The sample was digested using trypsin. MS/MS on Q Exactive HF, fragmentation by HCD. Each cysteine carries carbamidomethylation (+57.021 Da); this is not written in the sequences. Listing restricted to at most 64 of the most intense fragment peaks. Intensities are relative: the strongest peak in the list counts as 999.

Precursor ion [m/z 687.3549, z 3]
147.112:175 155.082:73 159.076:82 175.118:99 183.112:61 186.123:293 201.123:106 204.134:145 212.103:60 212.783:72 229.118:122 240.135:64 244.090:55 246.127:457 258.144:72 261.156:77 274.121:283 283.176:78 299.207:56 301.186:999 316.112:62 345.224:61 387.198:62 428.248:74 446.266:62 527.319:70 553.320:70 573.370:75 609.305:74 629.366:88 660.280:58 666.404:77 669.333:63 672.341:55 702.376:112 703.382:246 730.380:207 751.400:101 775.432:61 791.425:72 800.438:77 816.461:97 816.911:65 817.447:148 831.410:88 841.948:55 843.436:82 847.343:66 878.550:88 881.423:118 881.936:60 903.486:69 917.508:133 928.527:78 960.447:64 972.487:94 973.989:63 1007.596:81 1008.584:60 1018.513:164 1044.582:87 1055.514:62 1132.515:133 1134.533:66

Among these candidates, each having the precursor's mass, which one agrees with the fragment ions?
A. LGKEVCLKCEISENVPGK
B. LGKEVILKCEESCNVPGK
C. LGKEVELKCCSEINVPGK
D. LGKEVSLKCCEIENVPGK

A - LGKEVCLKCEISENVPGK.

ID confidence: secure
What each peak is:
147.112: y1
186.123: y2-H2O
204.134: y2
283.176: y3-H2O
299.207: b3
301.186: y3
428.248: b4
527.319: b5
609.305: b10^2+
669.333: b6-H2O
730.380: y7
800.438: b7
816.911: y14^2+
881.423: y15^2+
928.527: b8
972.487: y9
973.989: y17^2+
1132.515: y10
Probably co-isolated: NDQDQDTITGLR [z=2] - y1 175.118, y3 345.224, y7 775.432, y8 903.486, y9 1018.513